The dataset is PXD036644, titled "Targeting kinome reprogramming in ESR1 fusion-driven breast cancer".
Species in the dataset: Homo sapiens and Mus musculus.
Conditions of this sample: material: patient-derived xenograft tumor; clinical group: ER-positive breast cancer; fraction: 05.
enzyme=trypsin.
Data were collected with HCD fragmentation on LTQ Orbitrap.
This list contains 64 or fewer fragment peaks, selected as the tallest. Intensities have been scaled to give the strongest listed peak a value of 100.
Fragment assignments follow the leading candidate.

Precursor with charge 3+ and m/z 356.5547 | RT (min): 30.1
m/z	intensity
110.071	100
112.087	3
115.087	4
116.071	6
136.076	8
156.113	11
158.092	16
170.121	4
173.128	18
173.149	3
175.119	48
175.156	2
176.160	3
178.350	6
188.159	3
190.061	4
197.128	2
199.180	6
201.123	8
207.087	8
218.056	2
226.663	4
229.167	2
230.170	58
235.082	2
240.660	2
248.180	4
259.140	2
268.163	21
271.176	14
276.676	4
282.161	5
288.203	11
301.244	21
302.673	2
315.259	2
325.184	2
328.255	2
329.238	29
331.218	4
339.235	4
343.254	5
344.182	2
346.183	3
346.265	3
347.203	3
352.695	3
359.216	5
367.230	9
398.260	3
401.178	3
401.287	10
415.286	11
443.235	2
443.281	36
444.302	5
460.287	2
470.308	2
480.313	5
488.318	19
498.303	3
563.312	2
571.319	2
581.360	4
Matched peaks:
175.119,y1 +R
288.203,y2 +L
401.287,y3 +L
488.318,y4 +S
329.238,b1 +[TMT6plex]-V
443.281,b2 +N
158.092,y1-NH3
271.176,y2-NH3
470.308,y4-H2O
563.312,b3-NH3
282.161,b3-NH3^2
325.184,b4-H2O^2
301.244,a1
415.286,a2
173.128,int SL-CO
201.123,int SL
110.071,imm. H
112.087,imm. R-NH3
230.170,whole tag
Best hit: [TMT6plex]-VNHSLLR
Estimated probability: 99%
Could also be: -
Modifications: a TMT 6/10/11-plex tag on the N-terminus
Error: -2.6 ppm
Neutral mass: 1066.642 Da